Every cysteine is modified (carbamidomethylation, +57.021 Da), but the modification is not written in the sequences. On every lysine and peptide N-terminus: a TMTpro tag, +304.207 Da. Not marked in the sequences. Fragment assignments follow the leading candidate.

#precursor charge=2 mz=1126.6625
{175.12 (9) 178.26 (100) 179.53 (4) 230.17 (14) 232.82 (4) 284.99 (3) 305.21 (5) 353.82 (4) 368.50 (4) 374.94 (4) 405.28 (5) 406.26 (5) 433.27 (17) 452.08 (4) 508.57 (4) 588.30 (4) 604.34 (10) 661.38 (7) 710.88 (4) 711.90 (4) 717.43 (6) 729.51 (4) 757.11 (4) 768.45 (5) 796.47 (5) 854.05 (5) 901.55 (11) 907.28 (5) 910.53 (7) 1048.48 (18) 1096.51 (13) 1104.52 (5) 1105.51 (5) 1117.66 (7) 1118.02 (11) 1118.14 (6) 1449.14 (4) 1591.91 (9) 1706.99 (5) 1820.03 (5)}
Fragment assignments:
| m/z | ion |
|---|---|
| 175.12 | y1 |
| 604.34 | y5 |
| 717.43 | y6 |
| 901.55 | y8 |
| 1591.91 | y11 |
| 796.47 | y11++ |
| 1706.99 | y12 |
| 1820.03 | y13 |
| 910.53 | y13++ |
| 433.27 | b1 |
| 661.38 | b3 |
| 711.90 | b7++ |
| 768.45 | b8++ |
| 405.28 | a1 |
| 1117.66 | p-H2O++ |
| 1118.14 | p-NH3++ |
| 305.21 | intact tag |
Best match: QLDEKEALISQLTR
Probability correct: 99%
Modified residues: only the fixed ones
Monoisotopic mass: 2251.3033 Da
Mass error: +3.2 ppm
Matched intensity: 34%
Backbone bonds with an ion: 8 of 13
Protein match: Myosin-7 (Myh7, Q91Z83)
Protein's organism: Mus musculus
Precursor neutral mass: 2251.310 Da

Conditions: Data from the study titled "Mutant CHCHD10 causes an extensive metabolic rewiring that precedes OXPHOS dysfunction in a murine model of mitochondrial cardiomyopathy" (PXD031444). Sample organism: Mus musculus. Experimental condition: material: heart. The protease used was trypsin. Acquired on Orbitrap Fusion Lumos with HCD.